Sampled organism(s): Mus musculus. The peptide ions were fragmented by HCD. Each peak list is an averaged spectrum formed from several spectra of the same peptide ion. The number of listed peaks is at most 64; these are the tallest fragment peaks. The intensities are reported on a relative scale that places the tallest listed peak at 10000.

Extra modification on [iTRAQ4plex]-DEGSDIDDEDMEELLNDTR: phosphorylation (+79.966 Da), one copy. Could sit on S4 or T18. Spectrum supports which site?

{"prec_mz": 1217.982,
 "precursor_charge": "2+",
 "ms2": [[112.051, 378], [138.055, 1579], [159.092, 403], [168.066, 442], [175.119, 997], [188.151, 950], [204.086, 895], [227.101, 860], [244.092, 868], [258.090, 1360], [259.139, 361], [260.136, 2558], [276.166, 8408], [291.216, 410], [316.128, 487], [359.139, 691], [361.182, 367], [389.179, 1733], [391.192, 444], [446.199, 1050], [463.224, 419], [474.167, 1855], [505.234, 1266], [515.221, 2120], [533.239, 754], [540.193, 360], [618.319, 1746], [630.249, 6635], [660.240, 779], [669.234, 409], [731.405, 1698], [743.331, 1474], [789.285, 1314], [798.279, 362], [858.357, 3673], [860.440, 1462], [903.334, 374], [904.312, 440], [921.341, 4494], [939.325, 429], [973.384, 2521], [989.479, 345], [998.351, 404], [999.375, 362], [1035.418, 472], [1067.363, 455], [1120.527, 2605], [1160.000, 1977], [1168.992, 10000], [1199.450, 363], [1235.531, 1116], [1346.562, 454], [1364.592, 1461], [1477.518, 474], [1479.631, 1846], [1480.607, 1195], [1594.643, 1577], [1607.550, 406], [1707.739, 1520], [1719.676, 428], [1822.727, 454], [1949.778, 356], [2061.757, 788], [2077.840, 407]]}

The answer is S4, corresponding to [iTRAQ4plex]-DEGS[Phospho]DIDDEDMEELLNDTR. y2 at 276.166, y9 at 1120.527 and y12 at 1479.631 can be explained by S4 but not by T18.

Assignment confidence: very high
What each peak is:
175.119  y1
276.166  y2
391.192  y3
505.234  y4
618.319  y5
731.405  y6
860.440  y7
989.479  y8
1120.527  y9
1235.531  y10
1364.592  y11
1479.631  y12
1594.643  y13
1707.739  y14
1822.727  y15
260.136  b1
389.179  b2
446.199  b3
259.139  y2-NH3
1346.562  y11-H2O
2077.840  y18-H3PO4
515.221  b4-H3PO4
630.249  b5-H3PO4
743.331  b6-H3PO4
858.357  b7-H3PO4
973.384  b8-H3PO4
1477.518  b12-H3PO4
1719.676  b14-H3PO4
361.182  a2
1168.992  parent-H3PO4²⁺